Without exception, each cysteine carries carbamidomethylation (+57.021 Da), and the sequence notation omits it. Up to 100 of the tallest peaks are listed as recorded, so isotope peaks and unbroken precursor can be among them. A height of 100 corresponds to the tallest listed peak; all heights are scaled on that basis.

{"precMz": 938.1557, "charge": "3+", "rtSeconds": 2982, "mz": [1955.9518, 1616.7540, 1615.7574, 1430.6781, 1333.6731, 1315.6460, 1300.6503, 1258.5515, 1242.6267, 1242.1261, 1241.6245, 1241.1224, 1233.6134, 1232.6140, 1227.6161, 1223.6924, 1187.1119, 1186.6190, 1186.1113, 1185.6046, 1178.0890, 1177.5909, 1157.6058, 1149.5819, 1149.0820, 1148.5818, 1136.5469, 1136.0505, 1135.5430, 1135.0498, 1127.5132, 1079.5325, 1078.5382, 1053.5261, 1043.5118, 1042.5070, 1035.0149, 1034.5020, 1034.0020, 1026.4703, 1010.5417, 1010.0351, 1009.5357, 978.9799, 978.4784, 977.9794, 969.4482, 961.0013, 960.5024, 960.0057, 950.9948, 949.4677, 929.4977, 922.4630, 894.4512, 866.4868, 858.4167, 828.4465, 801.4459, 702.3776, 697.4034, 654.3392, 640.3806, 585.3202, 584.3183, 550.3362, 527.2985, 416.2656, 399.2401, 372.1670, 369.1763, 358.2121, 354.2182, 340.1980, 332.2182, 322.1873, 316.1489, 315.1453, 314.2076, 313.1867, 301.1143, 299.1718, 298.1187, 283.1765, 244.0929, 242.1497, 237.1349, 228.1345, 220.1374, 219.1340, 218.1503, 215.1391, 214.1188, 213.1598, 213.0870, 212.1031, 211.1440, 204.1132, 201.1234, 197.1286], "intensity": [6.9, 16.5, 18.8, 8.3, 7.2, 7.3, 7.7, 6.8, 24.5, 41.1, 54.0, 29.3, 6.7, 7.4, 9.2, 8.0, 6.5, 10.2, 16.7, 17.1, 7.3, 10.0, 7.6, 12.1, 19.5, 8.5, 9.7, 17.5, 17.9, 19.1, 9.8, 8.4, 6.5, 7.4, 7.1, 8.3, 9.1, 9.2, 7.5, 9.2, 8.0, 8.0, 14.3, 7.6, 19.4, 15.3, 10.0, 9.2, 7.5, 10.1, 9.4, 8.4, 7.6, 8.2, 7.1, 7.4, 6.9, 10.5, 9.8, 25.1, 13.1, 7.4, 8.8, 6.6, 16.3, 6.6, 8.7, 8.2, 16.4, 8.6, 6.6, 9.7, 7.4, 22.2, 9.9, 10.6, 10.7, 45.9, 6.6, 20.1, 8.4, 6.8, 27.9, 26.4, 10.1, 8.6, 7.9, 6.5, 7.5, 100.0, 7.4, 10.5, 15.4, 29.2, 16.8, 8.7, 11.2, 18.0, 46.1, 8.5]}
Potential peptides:
1) IVWQGPGKPLFMTGPATHVYDGQLSI [high, 90%]
Calculated monoisotopic mass: 2811.4418 Da | Mass error: +1.2 ppm | Share of listed intensity explained: 47% | Bonds covered: 12 of 25 | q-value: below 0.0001 | Source protein: Diaminopimelate epimerase (dapF, B6EP85)
Labelled peaks: y2 (219.1340), y3 (332.2182), y8 (894.4512), y12 (1300.6503), b2 (213.1598), b3 (399.2401), b4 (527.2985), b5 (584.3183), b8 (866.4868), b11 (1223.6924), b18 2+ (960.0057), b19 2+ (1009.5357), b21 2+ (1148.5818), b23 2+ (1241.1224), y2-H2O (201.1234), y3-H2O (314.2076), b18-H2O 2+ (950.9948), b23-NH3 2+ (1232.6140), GPG internal (212.1031), PGK internal (283.1765), GQL internal (299.1718), DGQ internal (301.1143), GPGK internal (340.1980), PLF internal (358.2121), WQG internal (372.1670), PGKPLF internal (640.3806), y2 13C (220.1374), b5 13C (585.3202), b18 2+ 13C (960.5024), b18 2+ 13C2 (961.0013), b19 2+ 13C (1010.0351), b19 2+ 13C2 (1010.5417), b21 2+ 13C (1149.0820), b21 2+ 13C2 (1149.5819), b23 2+ 13C (1241.6245), b23 2+ 13C2 (1242.1261), b23 2+ 13C3 (1242.6267)

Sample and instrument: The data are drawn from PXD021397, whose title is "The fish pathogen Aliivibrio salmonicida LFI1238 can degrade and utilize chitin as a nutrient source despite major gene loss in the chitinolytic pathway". Species sampled: Aliivibrio salmonicida LFI1238. Recorded for this sample: strain: LFI1238; medium: minimal medium with 1% beta-chitin as sole carbon source; time: mid-exponential phase. Protease: trypsin. The fragmentation method was HCD, and the measurements were made on Q Exactive.